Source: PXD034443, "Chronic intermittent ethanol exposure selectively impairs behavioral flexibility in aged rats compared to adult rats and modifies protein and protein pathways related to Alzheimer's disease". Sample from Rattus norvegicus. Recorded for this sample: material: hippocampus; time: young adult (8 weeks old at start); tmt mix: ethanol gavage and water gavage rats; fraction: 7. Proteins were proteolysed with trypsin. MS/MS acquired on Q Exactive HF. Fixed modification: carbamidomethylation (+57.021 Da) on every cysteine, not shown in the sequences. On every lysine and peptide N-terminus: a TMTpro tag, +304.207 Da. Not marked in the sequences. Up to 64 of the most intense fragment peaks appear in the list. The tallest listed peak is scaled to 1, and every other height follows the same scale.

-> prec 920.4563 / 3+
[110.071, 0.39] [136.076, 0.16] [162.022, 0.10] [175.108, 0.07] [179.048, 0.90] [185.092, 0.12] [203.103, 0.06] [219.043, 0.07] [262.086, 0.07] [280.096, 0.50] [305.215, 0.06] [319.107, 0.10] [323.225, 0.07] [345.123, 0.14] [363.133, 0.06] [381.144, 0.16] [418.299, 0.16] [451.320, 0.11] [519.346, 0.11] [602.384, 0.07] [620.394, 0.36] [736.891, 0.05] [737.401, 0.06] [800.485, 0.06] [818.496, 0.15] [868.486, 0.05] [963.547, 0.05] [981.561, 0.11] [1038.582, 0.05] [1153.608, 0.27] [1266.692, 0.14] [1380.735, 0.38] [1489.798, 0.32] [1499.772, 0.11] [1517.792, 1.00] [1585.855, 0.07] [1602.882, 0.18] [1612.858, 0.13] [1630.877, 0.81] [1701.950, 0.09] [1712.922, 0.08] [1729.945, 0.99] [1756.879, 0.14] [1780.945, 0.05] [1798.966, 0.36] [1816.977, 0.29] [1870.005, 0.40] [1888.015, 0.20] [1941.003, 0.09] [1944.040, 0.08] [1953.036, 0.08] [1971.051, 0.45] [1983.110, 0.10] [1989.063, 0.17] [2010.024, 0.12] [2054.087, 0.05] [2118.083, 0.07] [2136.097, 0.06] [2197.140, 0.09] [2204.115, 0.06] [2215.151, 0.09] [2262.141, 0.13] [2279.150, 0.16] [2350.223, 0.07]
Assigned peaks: 179.048 [y1 +C]; 280.096 [y2 +T]; 381.144 [y3 +T]; 418.299 [b1 +L]; 519.346 [b2 +T]; 620.394 [b3 +T]; 818.496 [b5 +PT]; 981.561 [b6 +Y]; 1038.582 [b7 +G]; 1153.608 [b8 +D]; 1266.692 [b9 +L]; 1380.735 [b10 +N]; 1517.792 [b11 +H]; 1630.877 [b12 +L]; 1729.945 [b13 +V]; 1816.977 [b14 +S]; 1888.015 [b15 +A]; 1989.063 [b16 +T]; 2136.097 [b17 +M[Oxidation]]; 262.086 [y2-H2O]; 363.133 [y3-H2O]; 602.384 [b3-H2O]; 800.485 [b5-H2O]; 963.547 [b6-H2O]; 1499.772 [b11-H2O]; 1612.858 [b12-H2O]; 1712.922 [b13-NH3]; 1798.966 [b14-H2O]; 1870.005 [b15-H2O]; 1971.051 [b16-H2O]; 2118.083 [b17-H2O]; 2262.141 [b19-H2O]; 1489.798 [a11]; 1602.882 [a12]; 1701.950 [a13]; 175.108 [int(TT-CO)]; 185.092 [int(TT-H2O)]; 203.103 [int(TT)]; 110.071 [Imm-H]; 136.076 [Imm-Y]; 305.215 [tag ion]
Candidate peptides:
1) LTTPTYGDLNHLVSATM[Oxidation]SGVTTC: firm
Precursor mass error: -0.3 ppm
Cleavages seen: 19 of 22
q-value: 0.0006
Neutral mass: 2758.347 Da
Specificity: one end was not made by the enzyme
Order taken from the database: P4-T5, S18-V20